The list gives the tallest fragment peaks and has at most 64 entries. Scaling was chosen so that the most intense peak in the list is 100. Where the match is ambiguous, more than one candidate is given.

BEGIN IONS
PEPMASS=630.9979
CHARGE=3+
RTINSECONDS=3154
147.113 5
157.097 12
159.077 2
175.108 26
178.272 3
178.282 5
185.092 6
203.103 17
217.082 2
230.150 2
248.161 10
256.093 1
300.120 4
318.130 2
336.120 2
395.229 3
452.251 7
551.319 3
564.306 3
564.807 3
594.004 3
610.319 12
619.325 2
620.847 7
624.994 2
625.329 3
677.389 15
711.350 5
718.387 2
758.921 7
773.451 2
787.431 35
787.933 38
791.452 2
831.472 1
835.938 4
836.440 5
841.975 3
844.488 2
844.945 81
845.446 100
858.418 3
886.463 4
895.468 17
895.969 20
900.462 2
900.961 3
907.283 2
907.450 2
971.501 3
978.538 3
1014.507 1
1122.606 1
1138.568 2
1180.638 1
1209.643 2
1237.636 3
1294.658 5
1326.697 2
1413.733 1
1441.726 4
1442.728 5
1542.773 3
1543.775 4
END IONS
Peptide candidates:
  TTDGYLLRLFC[Carbamidomethyl]VGFTK (0.99)
Modified residues: carbamidomethylation on C11
Calculated monoisotopic mass: 1889.9710 Da
Error: +0.5 ppm
Intensity explained: 84%
Bond coverage: 15 of 15
Order not shown by the fragments: none
Annotated peaks: {"845.446": "y14++ isotope", "844.945": "y14++", "787.933": "y13++ isotope", "787.431": "y13++", "175.108": "a2+", "895.969": "y15++ isotope", "203.103": "b2+", "895.468": "y15++", "677.389": "y11++", "157.097": "internal-VG", "248.161": "y2+", "620.847": "y10++", "452.251": "y4+", "758.921": "y12++", "185.092": "b2-H2O+", "147.113": "y1+", "836.440": "y14-NH3++", "711.350": "y6+", "886.463": "y15-H2O++", "835.938": "y14-H2O++", "300.120": "b3-H2O+", "858.418": "y7+", "551.319": "y5+", "564.807": "y9++ isotope", "971.501": "y8+", "564.306": "y9++", "395.229": "y3+", "625.329": "parent-NH3+++", "230.150": "y2-H2O+", "336.120": "internal-DGY", "217.082": "internal-TD", "624.994": "parent-H2O+++", "318.130": "b3+", "1180.638": "b10+"}

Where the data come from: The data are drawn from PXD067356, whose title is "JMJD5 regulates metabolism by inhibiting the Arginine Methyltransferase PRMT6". The study's record names Homo sapiens and Mus musculus. Experimental condition: genotype: JMJD5 wild type. Protein cleavage by trypsin. Measured on Orbitrap Fusion Lumos (HCD).